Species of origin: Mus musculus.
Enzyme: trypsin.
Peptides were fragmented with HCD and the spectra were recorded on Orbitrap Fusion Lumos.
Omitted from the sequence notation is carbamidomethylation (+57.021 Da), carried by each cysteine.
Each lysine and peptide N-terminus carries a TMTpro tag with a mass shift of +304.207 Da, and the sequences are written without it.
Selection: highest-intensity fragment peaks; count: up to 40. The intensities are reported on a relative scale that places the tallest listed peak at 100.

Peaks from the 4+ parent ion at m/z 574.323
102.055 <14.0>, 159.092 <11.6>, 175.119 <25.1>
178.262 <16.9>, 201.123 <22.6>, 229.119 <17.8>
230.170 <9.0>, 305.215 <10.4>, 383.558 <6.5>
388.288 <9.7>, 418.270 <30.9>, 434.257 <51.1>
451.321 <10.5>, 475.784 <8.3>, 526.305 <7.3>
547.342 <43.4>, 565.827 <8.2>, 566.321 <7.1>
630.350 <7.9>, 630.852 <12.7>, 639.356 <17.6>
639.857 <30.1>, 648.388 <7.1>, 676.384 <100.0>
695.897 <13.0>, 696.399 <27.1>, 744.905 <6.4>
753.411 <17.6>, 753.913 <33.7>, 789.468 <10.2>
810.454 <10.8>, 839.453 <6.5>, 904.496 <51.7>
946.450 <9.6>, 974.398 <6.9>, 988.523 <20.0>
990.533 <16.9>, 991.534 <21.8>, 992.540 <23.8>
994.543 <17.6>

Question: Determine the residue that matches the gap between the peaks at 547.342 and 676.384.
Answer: A residue mass of 129.043, that of glutamate (E), matches the observed gap of 129.042.

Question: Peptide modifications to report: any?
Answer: Nope.

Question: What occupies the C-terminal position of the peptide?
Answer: Arginine (R).

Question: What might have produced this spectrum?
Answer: EIEIDIEPTDKVER
Posterior probability: 99%
Could also be: -

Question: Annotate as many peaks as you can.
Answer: imm E (102.055); y1 (175.119); ID-CO internal (201.123); ID internal (229.119); intact tag (305.215); y7³⁺ (383.558); y4²⁺ (418.270); b1 (434.257); y5²⁺ (475.784); y6²⁺ (526.305); b2 (547.342); y7-H2O²⁺ (565.827); y7-NH3²⁺ (566.321); y8-H2O²⁺ (630.350); y8²⁺ (639.356); a3 (648.388); b3 (676.384); y9²⁺ (695.897); y10-NH3²⁺ (744.905); y10²⁺ (753.411); b4 (789.468); b5 (904.496)

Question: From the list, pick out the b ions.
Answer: b1, b2, b3, b4 and b5.

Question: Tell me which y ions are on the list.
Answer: y1, y4, y5, y6, y7, y8, y9 and y10.